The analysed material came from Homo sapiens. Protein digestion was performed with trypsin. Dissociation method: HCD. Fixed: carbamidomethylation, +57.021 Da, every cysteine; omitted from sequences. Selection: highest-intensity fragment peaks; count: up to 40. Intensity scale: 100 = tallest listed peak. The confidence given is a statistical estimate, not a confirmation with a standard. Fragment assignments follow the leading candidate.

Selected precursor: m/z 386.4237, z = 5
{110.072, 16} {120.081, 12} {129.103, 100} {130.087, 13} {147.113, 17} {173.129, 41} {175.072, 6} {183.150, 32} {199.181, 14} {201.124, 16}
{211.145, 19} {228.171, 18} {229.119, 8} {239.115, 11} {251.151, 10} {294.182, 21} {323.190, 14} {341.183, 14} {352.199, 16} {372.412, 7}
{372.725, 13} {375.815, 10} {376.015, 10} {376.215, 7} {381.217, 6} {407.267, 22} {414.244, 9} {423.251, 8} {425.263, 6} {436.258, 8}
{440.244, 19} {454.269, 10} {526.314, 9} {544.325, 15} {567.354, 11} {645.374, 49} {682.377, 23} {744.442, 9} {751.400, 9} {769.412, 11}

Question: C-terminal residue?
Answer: The residue is lysine (K).

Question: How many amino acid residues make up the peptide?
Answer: Residue count: 17.

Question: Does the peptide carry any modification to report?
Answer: None.

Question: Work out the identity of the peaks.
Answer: 110.072 (imm H) | 120.081 (imm F) | 129.103 (y1-H2O) | 130.087 (y1-NH3) | 147.113 (y1) | 173.129 (internal TV-CO) | 175.072 (internal SS) | 201.124 (internal TV) | 211.145 (b2-NH3) | 228.171 (b2) | 229.119 (internal LD) | 239.115 (internal TH) | 251.151 (internal HL) | 294.182 (y2) | 323.190 (y5²⁺) | 341.183 (internal PDK) | 352.199 (internal THL) | 372.725 (y6²⁺) | 407.267 (y3) | 414.244 (y7-H2O²⁺) | 423.251 (y7²⁺) | 454.269 (internal PDKL) | 526.314 (y4-H2O) | 544.325 (y4) | 567.354 (internal PDKLL) | 645.374 (y5) | 682.377 (internal PDKLLD) | 744.442 (y6)

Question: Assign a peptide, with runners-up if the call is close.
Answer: KVPDKLLDSSTVTHLFK
Est. probability: 0.99

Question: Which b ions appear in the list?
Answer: b2.

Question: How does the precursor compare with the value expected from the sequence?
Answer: The theoretical m/z is 386.4228, which gives an error of +2.2 ppm.

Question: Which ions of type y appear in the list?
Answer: y1, y2, y3, y4, y5, y6 and y7.